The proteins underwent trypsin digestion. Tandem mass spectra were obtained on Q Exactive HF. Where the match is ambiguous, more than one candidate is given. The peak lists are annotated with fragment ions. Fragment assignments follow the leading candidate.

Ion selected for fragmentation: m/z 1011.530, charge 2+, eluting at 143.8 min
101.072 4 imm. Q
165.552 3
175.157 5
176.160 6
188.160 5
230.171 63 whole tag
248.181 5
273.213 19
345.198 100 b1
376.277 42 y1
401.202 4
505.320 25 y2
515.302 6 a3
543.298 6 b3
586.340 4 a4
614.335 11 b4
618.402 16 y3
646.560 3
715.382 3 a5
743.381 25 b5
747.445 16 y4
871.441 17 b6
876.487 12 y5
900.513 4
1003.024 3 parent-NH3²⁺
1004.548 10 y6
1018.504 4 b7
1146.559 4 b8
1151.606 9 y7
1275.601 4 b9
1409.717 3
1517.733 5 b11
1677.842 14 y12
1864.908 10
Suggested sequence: (+229.16)-DPTAEQFQEELEK(+229.16) (prob. 99%)
Matched intensity: 86%; Backbone bonds with an ion: 11 of 12; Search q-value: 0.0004; Measured neutral mass: 2021.045 Da